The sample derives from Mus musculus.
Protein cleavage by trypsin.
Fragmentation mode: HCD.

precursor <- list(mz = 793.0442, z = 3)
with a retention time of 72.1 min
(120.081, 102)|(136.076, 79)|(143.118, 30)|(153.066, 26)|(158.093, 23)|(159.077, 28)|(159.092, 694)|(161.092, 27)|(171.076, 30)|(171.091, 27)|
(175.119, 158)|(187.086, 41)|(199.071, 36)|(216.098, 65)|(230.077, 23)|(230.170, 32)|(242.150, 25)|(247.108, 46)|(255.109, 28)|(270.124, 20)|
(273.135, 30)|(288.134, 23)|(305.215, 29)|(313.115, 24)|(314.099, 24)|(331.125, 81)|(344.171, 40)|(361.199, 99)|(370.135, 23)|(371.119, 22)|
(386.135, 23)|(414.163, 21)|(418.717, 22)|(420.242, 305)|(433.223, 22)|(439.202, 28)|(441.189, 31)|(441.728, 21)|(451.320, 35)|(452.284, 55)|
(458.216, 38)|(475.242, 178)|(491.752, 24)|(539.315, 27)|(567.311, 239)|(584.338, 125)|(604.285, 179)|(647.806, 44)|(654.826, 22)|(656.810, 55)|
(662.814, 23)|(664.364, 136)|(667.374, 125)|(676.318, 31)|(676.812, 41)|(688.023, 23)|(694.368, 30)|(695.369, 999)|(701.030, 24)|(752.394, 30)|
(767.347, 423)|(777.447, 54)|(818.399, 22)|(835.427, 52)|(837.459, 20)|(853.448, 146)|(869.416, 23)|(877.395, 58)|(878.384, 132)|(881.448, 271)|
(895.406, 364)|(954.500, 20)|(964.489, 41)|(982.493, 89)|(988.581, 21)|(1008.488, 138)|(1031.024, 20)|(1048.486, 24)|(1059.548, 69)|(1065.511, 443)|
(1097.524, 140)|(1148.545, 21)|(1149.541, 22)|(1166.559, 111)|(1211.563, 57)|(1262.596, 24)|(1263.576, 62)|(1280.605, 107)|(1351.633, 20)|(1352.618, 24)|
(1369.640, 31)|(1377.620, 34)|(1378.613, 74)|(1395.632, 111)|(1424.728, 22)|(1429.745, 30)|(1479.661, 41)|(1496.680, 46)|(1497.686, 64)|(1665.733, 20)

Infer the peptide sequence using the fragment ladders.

The precursor m/z of 793.0442 at charge 3+ translates to a neutral mass of 2376.111 Da.

y ladder as read from the C-terminus, with water plus a proton (19.018) as the base:
y1 175.119: +156.101 = R
y2 361.199: +186.080 = W
y3 475.242: +114.043 = N
y4 604.285: +129.043 = E
y5 767.347: +163.062 = Y
y6 895.406: +128.059 = Q
y7 1008.488: +113.082 = L/I
y8 1065.511: +57.023 = G
y9 1166.559: +101.048 = T
y10 1280.605: +114.046 = N
y11 1395.632: +115.027 = D
y12 1496.680: +101.048 = T
From the last y ion up to MH+: 880.44 = a gap, left open

The b-ion series, read from the N-terminus, with a start of 1.007 (one proton):
b1 420.242: +419.235 = D with the terminal +304.21
b2 567.311: +147.069 = F
b3 695.369: +128.058 = Q
b4 881.448: +186.079 = W
b5 982.493: +101.045 = T
b6 1097.524: +115.031 = D
b7 1211.563: +114.039 = N
b9 1369.640: +158.077 = a gap that could be A + S, or G + T

Answer: the peptide is [+304.2071]-DFQWTDNTGLQYENWR, with calculated mass 2376.110 Da. Note that the steps do not separate L from I.

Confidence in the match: very high, 99%
Fragment matches:
  120.081 Imm-F
  136.076 Imm-Y
  158.093 y1-NH3
  159.077 int(TG)
  159.092 Imm-W
  175.119 y1
  216.098 int(NT)
  230.077 int(DN)
  242.150 int(LQ)
  270.124 int(WT-H2O)
  288.134 int(WT)
  305.215 cleaved tag
  313.115 int(TDN-H2O)
  331.125 int(TDN)
  344.171 y2-NH3
  361.199 y2
  420.242 b1
  439.202 y6-H2O(2+)
  458.216 y3-NH3
  475.242 y3
  539.315 a2
  567.311 b2
  604.285 y4
  667.374 a3
  695.369 b3
  767.347 y5
  853.448 a4
  877.395 y6-H2O
  878.384 y6-NH3
  881.448 b4
  895.406 y6
  954.500 a5
  964.489 b5-H2O
  982.493 b5
  1008.488 y7
  1048.486 y8-NH3
  1065.511 y8
  1097.524 b6
  1148.545 y9-H2O
  1149.541 y9-NH3
  1166.559 y9
  1211.563 b7
  1262.596 y10-H2O
  1263.576 y10-NH3
  1280.605 y10
  1351.633 b9-H2O
  1352.618 b9-NH3
  1369.640 b9
  1377.620 y11-H2O
  1378.613 y11-NH3
  1395.632 y11
  1479.661 y12-NH3
  1496.680 y12
  1497.686 y12 isotope
  1665.733 y13-NH3